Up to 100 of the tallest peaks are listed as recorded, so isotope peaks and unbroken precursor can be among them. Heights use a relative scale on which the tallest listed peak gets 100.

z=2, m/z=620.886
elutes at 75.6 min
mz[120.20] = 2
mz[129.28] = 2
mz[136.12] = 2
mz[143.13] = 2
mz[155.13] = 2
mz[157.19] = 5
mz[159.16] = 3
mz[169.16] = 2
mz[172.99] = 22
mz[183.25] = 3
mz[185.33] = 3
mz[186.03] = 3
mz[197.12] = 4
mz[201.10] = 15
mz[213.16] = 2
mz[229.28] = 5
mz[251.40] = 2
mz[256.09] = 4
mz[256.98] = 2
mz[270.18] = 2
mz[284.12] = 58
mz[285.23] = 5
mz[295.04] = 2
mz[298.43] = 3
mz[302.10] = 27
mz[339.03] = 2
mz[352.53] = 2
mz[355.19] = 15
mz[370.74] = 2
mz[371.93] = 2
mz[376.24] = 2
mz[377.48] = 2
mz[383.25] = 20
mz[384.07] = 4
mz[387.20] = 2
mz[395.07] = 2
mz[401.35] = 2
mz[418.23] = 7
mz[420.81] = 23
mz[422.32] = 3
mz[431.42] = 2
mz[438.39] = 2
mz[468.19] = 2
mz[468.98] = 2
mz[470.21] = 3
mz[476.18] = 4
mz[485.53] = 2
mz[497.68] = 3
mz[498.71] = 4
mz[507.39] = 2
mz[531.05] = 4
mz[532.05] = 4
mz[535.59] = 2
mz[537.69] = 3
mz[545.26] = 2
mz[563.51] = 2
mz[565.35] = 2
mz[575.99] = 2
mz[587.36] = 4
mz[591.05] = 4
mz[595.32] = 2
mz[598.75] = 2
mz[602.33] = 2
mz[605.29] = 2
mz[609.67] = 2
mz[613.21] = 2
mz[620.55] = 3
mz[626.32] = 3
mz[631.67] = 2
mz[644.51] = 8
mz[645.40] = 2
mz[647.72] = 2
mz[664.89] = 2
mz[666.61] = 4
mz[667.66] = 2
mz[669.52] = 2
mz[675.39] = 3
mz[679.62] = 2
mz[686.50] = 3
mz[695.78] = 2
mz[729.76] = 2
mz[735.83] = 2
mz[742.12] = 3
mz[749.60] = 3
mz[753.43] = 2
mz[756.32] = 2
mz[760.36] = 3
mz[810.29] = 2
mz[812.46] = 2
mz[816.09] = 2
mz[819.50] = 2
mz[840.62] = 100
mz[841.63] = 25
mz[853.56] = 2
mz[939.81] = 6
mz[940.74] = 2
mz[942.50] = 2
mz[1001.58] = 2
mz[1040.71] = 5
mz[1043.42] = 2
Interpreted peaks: {"157.19": "y1-H2O", "172.99": "a2", "183.25": "b2-H2O", "201.10": "b2", "284.12": "b3-H2O", "302.10": "b3", "383.25": "b4-H2O", "384.07": "b4-H2O isotope", "418.23": "y4", "420.81": "y8++", "644.51": "y6", "645.40": "y6 isotope", "840.62": "y8", "841.63": "y8 isotope", "1040.71": "y10"}
Match: SLTVPVILGSVR - 0.99
Modifications: none; Monoisotopic mass: 1239.7551 Da; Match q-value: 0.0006; Measured neutral mass: 1239.757 Da

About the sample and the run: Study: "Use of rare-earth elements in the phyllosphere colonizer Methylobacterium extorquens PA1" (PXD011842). Species sampled: Methylorubrum extorquens PA1. The sample: strain: PA1; material: bacterial cells. The protease used was trypsin. Fragment spectra were generated by HCD and measured on Orbitrap Fusion. Fragment tolerance: 0.5 m/z.